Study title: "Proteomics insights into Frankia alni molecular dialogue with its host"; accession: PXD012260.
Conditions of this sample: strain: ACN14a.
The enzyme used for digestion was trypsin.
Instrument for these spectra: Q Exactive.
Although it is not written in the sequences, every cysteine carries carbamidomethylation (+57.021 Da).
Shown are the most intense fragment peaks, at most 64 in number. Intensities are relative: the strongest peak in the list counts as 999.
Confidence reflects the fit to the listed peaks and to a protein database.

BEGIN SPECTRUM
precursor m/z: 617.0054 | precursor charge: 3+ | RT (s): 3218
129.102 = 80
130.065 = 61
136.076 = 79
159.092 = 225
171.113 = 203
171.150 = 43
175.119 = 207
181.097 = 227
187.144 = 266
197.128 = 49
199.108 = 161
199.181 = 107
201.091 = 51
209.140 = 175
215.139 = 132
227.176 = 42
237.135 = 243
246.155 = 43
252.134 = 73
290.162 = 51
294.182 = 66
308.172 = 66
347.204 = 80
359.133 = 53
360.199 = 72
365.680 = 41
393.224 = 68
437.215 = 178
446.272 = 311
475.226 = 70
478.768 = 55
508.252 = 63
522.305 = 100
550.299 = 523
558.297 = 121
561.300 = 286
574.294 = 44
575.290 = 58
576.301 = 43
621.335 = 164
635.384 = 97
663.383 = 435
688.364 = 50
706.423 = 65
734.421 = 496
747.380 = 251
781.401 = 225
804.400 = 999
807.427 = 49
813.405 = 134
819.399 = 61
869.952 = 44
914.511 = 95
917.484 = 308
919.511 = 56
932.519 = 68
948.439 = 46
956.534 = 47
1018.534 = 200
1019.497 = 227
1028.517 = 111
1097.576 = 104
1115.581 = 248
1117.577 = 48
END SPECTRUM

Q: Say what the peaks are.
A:
- 175.119: y1 +R
- 246.155: y2 +A
- 347.204: y3 +T
- 446.272: y4 +V
- 561.300: y5 +D
- 747.380: y6 +W
- 804.400: y7 +G
- 917.484: y8 +L
- 1018.534: y9 +T
- 1115.581: y10 +P
- 558.297: y10^2
- 237.135: b2 +HV
- 308.172: b3 +A
- 437.215: b4 +E
- 550.299: b5 +L
- 663.383: b6 +I
- 734.421: b7 +A
- 932.519: b9 +PT
- 365.680: y6-17^2
- 1097.576: y10-18
- 290.162: b3-18
- 914.511: b9-18
- 209.140: a2
- 522.305: a5
- 635.384: a6
- 706.423: a7
- 171.113: int VA
- 181.097: int PT-18
- 187.144: int TL-28
- 197.128: int TL-18
- 199.108: int PT
- 199.181: int LI-28
- 215.139: int TL
- 227.176: int LI
- 359.133: int GWD
- 159.092: imm. W

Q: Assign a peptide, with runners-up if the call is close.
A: HVAELIAPTLGWDVTAR
Confidence in the match: 0.99

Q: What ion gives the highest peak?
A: At m/z 804.400: y7, corresponding to the last 7 residues (GWDVTAR), charge 1+.

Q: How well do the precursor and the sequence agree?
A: From the calculated m/z, 617.0037, an error of +2.7 ppm follows.

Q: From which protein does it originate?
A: Glycerol-3-phosphate dehydrogenase (FRAAL1569, Q0RQF1), residues 525 to 541.

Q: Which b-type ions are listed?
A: b2, b3, b4, b5, b6, b7 and b9.